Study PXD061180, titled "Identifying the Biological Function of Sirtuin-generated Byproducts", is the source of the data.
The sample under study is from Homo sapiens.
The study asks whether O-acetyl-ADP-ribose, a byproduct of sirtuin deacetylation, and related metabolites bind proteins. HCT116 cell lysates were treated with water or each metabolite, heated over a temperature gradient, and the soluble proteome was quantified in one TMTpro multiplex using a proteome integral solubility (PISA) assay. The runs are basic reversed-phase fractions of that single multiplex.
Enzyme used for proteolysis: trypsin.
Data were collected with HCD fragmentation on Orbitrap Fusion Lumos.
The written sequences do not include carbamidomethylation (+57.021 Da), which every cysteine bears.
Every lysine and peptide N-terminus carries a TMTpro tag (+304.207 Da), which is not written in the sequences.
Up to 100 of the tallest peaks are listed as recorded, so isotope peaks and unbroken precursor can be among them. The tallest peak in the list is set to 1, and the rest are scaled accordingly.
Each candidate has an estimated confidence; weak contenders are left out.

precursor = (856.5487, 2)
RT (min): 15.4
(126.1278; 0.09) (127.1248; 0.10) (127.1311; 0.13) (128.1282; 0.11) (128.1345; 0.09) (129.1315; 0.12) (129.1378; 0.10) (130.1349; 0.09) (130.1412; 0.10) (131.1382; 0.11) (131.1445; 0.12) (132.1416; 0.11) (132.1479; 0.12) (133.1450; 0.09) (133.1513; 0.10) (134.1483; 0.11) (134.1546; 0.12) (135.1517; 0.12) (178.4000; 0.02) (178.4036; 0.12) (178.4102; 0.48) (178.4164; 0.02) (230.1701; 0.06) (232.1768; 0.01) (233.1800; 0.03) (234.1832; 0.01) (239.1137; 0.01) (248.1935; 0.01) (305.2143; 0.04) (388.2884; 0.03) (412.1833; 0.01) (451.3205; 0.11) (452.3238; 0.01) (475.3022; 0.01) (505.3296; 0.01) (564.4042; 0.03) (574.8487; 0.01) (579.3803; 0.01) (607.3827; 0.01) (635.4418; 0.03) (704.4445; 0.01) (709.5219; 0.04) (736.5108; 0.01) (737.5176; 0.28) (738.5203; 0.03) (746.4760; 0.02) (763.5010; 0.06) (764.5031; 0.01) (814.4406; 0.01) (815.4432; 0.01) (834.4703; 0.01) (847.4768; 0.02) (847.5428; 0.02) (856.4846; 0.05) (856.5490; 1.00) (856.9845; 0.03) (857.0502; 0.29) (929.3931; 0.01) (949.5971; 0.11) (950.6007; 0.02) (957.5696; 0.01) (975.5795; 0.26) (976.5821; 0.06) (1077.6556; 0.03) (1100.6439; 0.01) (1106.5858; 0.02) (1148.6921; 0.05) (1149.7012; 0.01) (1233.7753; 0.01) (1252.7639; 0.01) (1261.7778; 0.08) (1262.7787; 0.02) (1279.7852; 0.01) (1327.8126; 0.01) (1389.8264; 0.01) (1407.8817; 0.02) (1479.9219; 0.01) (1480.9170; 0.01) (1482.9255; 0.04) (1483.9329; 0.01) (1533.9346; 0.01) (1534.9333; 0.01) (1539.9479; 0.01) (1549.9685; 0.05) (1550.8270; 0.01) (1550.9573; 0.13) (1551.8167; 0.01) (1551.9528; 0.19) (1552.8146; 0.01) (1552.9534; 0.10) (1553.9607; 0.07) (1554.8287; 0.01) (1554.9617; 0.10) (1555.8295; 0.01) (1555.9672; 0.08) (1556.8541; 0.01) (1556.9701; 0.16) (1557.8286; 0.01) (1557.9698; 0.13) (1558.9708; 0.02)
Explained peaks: [(451.3205, "y1"), (564.4042, "y2"), (635.4418, "y3"), (763.5010, "y4"), (975.5795, "y6"), (737.5176, "b1"), (949.5971, "b3"), (1077.6556, "b4"), (1148.6921, "b5"), (574.8487, "b5^2"), (1261.7778, "b6"), (746.4760, "y4-17"), (957.5696, "y6-18"), (709.5219, "a1"), (1233.7753, "a6"), (847.5428, "precursor-18^2"), (856.5490, "precursor^2"), (412.1833, "int. PDQA"), (305.2143, "cleaved tag"), (126.1278, "reporter"), (127.1248, "reporter"), (127.1311, "reporter"), (128.1282, "reporter"), (128.1345, "reporter"), (129.1315, "reporter"), (129.1378, "reporter"), (130.1349, "reporter"), (130.1412, "reporter"), (131.1382, "reporter"), (131.1445, "reporter"), (132.1416, "reporter"), (132.1479, "reporter"), (133.1450, "reporter"), (133.1513, "reporter"), (134.1483, "reporter"), (134.1546, "reporter"), (135.1517, "reporter"), (452.3238, "y1 isotope"), (738.5203, "b1 isotope"), (764.5031, "y4 isotope"), (857.0502, "precursor^2 isotope"), (950.6007, "b3 isotope"), (976.5821, "y6 isotope"), (1149.7012, "b5 isotope"), (1262.7787, "b6 isotope")]
Likeliest peptide: KPDQAIK (confidence 90%)
Calculated mass: 1711.0814 Da
Error: +0.9 ppm
Matched intensity: 67%
Bonds covered: 5 of 6
Species: Homo sapiens
Measured neutral mass: 1711.083 Da